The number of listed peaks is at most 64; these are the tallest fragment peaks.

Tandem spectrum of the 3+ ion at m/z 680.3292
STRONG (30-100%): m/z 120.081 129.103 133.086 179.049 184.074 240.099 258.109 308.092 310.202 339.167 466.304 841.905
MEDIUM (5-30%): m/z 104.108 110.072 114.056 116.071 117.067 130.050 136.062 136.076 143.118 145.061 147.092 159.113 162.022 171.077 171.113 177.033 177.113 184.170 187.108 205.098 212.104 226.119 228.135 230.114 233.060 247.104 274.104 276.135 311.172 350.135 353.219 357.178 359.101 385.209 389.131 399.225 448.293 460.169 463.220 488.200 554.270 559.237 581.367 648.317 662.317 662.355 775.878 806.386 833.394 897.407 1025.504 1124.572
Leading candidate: [Acetyl]-AGSVADSDAVVKLDDGHLNN
Match confidence: 99%
PTMs: acetylation on the N-terminus
Chemical formula: C84H135N25O34
Theoretical neutral mass: 2037.9603 Da
Precursor mass error: +2.7 ppm
Share of listed intensity explained: 31%
Backbone bonds with an ion: 10 of 19
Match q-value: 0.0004
Species: Mus musculus
Precursor neutral mass: 2037.966 Da
Peak annotations: imm(H) = 110.072, b1 = 114.056, b2 = 171.077, a3 = 230.114, b3-H2O = 240.099, y2 = 247.104, b3 = 258.109, int(ADS) = 274.104, b4-H2O = 339.167, b4 = 357.178, int(DAVV) = 385.209, int(ADSD) = 389.131, y5 = 554.270, y15²⁺ = 806.386, y16-NH3²⁺ = 833.394, y16²⁺ = 841.905, y8 = 897.407, y9 = 1025.504, y10 = 1124.572

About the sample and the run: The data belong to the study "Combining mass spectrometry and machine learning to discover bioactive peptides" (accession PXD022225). Biological source: Mus musculus. Heat-stabilized tissue extracted with 0.5% acetic acid or 6 M urea, 10 kDa MWCO filtration, C8 StageTips, no reduction/alkylation; nano-LC C18 160 min gradient on Q Exactive/QE HF, top6 HCD DDA. No protease was used to prepare these peptides. Acquired with HCD fragmentation.